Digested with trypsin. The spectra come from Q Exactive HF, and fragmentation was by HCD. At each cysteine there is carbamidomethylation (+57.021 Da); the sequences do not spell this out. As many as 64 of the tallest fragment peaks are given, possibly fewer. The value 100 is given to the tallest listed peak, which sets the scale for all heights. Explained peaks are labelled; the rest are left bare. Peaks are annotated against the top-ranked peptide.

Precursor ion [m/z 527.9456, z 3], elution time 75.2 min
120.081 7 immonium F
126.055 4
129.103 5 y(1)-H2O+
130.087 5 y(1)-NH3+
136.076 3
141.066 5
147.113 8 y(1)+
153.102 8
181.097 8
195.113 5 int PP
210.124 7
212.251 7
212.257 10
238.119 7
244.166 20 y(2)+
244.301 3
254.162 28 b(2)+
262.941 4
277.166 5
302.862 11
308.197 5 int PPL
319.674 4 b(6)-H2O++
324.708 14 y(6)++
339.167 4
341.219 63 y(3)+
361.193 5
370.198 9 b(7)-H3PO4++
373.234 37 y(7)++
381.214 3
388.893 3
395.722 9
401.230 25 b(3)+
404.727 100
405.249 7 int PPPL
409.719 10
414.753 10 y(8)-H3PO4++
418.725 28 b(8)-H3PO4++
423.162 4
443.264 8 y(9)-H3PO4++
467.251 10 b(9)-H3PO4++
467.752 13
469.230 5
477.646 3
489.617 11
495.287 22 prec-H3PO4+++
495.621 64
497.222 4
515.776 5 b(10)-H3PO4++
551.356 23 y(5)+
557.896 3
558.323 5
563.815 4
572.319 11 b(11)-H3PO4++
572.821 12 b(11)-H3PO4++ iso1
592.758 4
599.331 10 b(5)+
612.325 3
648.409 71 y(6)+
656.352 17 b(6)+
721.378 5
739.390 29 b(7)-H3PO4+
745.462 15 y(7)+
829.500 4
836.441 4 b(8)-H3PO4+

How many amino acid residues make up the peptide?
The peptide is 14 residues long.

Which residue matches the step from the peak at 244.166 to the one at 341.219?
The separation is 97.053, consistent with proline (P) at residue mass 97.053.

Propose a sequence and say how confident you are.
#1 RPFPTGT[Phospho]PPPLPPK [99%]